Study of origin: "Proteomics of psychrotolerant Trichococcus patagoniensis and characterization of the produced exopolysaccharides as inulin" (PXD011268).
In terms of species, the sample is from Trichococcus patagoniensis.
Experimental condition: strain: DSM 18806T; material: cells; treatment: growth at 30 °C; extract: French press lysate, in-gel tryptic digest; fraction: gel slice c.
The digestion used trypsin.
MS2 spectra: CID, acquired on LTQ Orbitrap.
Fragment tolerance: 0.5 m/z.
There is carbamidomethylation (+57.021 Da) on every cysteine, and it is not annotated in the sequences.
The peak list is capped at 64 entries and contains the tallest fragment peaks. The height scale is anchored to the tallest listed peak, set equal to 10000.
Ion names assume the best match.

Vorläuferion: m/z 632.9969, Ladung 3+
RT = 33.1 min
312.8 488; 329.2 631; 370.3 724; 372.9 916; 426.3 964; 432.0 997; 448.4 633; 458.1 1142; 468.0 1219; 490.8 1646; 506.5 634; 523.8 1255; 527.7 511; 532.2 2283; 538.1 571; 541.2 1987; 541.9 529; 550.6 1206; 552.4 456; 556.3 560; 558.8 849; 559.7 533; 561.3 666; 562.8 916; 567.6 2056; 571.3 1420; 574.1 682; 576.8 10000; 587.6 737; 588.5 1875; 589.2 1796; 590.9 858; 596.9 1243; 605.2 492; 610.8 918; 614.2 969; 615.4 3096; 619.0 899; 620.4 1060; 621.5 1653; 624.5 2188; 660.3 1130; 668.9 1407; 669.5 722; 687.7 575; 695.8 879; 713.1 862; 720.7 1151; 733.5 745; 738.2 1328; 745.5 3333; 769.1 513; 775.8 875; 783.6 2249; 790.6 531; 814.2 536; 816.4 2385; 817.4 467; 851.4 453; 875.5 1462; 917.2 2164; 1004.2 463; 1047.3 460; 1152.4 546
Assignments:
576.8 → b11(2+)
745.5 → y7
816.4 → y8
532.2 → b10-H2O(2+)
541.2 → b10(2+)
490.8 → b9(2+)
668.9 → b13(2+)
738.2 → b7
523.8 → y10(2+)
432.0 → y4
614.2 → y6-H2O or y17(3+)
426.3 → b8(2+)
733.5 → b14(2+)
561.3 → y5
1152.4 → b11
605.2 → b6-H2O
817.4 → y8 iso1
851.4 → b8
Suggested sequence: GNKHDADLETAIAETALK
Conf.: 0.99
Molecular formula: C80H133N23O30 | Calculated mass: 1895.9589 Da | Precursor error: +5.3 ppm | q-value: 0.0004 | Protein match: Phosphate-specific transport system accessory protein PhoU (C8U37_106143, A0A2T5IMG2) | Residues: 109-126 | Observed mass: 1895.969 Da | Residues the ladder does not order: G1-D7, I12-A13, T15-K18